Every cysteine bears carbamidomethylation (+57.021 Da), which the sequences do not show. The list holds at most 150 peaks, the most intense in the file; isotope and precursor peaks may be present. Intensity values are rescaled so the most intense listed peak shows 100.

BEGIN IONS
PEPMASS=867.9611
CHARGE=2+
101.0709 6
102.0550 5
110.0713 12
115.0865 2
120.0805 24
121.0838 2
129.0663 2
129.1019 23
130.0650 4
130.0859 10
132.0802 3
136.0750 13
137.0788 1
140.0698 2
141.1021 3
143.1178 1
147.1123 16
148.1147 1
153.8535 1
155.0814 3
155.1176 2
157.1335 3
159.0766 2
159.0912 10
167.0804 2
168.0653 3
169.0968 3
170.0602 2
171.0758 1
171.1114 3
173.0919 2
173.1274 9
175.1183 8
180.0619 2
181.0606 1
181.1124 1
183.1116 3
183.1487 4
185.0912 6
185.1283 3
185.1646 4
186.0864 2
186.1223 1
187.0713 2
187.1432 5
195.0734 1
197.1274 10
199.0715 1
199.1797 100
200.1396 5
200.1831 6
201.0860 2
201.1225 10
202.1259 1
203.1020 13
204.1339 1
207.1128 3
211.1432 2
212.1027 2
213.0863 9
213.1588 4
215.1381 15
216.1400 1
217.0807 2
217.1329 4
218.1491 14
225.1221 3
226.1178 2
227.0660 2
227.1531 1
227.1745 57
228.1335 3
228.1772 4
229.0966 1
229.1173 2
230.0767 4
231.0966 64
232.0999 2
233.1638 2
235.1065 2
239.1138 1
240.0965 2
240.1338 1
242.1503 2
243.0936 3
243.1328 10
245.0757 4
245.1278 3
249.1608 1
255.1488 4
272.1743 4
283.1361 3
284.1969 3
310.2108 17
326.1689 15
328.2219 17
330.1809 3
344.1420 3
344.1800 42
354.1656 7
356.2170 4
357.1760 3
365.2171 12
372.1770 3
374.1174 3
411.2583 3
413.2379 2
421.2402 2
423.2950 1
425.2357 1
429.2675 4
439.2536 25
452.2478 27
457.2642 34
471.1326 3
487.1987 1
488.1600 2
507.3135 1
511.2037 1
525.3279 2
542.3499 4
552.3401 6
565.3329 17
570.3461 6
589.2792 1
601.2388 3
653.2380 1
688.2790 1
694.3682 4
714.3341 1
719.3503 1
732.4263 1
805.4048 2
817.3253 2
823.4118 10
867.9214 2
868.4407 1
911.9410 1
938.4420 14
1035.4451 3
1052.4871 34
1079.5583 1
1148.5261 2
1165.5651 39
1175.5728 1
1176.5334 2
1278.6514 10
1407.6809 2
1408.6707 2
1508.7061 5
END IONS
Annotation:
E immonium	102.06
F immonium	120.08
F immonium 13C	121.08
y1-H2O	129.10
y1-NH3	130.09
y1	147.11
y1 13C	148.11
a2	187.14
b2-H2O	197.13
int. II-CO	199.18
y2-H2O	200.14
int. II-CO 13C	200.18
y2-NH3	201.12
y2-NH3 13C	202.13
int. SF-CO	207.11
b2	215.14
b2 13C	216.14
int. DE-CO	217.08
y2	218.15
int. IE-H2O	225.12
int. DE-H2O	227.07
int. II	227.17
int. LN	228.13
int. II 13C	228.18
int. ND	230.08
int. SF	235.11
int. IE	243.13
int. DE	245.08
b3-H2O	310.21
b3	328.22
int. EEL-H2O	354.17
int. IIE	356.22
y3	365.22
int. EEL	372.18
int. DEE	374.12
a4	429.27
b4-H2O	439.25
y4	452.25
b4	457.26
int. DEEL	487.20
int. NDEE	488.16
a5	542.35
b5-H2O	552.34
y5	565.33
b5	570.35
y6	694.37
y7-H2O	805.40
y7	823.41
y8	938.44
y9	1052.49
y10	1165.57
y11	1278.65
Putative peptide: TIIEILNDEELSFAK, confident
Chemical formula: C78H127N17O27
Precursor mass error: -0.6 ppm
Share of listed intensity explained: 63%
Cleavages seen: 13 of 14
Protein: Alanine--tRNA ligase (ALA1, A0AAV5QUI2)
Position in protein: 439-453
Residues whose order the peaks leave open: T1-I2

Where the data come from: Proteins were subjected to digestion with trypsin. For these measurements the instrument was Q Exactive. The software merged each recognised isotope cluster into one peak at charge 1.